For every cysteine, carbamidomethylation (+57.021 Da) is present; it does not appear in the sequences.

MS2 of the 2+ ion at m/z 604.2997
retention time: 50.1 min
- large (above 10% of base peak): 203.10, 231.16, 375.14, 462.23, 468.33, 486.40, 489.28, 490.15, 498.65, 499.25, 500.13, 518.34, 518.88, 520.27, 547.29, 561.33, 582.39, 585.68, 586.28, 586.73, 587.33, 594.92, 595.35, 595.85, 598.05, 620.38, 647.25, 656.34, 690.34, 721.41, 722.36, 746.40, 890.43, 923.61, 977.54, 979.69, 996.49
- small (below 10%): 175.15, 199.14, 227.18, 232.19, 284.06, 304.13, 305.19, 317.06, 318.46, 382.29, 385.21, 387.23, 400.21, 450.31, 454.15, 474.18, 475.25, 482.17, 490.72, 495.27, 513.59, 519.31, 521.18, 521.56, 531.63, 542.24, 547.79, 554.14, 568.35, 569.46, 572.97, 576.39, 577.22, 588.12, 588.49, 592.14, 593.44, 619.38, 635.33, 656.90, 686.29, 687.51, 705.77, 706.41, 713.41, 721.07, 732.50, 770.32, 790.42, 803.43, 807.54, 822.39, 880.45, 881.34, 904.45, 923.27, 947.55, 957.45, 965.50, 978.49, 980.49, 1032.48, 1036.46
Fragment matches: 175.15 y1 +R, 304.13 y2 +E, 375.14 y3 +A, 462.23 y4 +S, 561.33 y5 +V, 690.34 y6 +E, 803.43 y7 +I, 890.43 y8 +S, 977.54 y9 +S, 489.28 y9^2, 231.16 b2 +VM, 518.34 b5 +SSI, 647.25 b6 +E, 746.40 b7 +V, 904.45 b9 +SA, 387.23 b4-H2O, 203.10 a2, 619.38 a6, 594.92 prec-H2O^2, 978.49 y9+i
Candidate: VMSSIEVSAER
Confidence: 0.99
PTMs: none
Elemental formula: C49H86N14O19S
Error: -5.5 ppm
Bonds covered: 9 of 10
Species: Prymnesium parvum

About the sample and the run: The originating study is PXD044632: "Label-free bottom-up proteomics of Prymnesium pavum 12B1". The sample originates from Prymnesium parvum. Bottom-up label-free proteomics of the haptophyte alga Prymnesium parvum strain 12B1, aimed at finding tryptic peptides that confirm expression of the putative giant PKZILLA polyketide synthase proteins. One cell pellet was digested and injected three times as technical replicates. Sample details: strain: 12B1; material: lyophilized cell pellet; extract: tryptic peptides (urea/SDS lysate). The digestion used trypsin. Setup: Orbitrap Fusion, CID. MS2 resolution: low (0.5 m/z tolerance).